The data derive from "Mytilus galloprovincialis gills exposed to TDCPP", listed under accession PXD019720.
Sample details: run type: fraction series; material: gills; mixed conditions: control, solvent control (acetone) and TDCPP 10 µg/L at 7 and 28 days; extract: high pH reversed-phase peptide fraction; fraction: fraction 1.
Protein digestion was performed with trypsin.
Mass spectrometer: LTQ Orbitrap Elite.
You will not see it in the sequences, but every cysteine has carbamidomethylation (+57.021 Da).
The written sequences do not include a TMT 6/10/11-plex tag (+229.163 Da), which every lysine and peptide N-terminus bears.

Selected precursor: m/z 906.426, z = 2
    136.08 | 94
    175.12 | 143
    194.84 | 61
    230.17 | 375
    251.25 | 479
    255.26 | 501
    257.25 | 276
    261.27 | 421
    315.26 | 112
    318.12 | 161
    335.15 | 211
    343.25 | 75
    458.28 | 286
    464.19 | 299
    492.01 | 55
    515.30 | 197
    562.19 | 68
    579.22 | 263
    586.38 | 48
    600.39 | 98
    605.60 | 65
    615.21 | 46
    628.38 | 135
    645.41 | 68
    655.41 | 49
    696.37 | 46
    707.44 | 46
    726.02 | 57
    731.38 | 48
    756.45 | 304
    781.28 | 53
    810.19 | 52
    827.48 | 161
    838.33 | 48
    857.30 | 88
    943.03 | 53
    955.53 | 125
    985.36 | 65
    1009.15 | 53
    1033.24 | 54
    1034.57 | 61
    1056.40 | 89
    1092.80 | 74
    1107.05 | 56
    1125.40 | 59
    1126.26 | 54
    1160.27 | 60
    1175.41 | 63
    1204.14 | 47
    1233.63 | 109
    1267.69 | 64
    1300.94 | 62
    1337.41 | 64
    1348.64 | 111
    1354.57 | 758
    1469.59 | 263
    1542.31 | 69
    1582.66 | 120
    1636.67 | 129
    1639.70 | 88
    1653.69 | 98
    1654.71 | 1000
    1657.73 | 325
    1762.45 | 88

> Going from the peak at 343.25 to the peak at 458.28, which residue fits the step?
A difference of 115.03 is observed; it matches aspartate (D), residue mass 115.03.

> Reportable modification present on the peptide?
Modifications to report: none.

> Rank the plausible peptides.
LDGLQAQYDDECR [0.99]

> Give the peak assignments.
imm(Y): 136.08
y1+: 175.12
cleaved tag: 230.17
a1+: 315.26
y2-NH3+: 318.12
y2+: 335.15
b1+: 343.25
b2+: 458.28
y3+: 464.19
b3+: 515.30
y4-NH3+: 562.19
y4+: 579.22
a4+: 600.39
b4+: 628.38
b5+: 756.45
b6+: 827.48
y6+: 857.30
b7+: 955.53
y7+: 985.36
y8+: 1056.40
b9+: 1233.63
b10+: 1348.64
y11+: 1354.57
y12+: 1469.59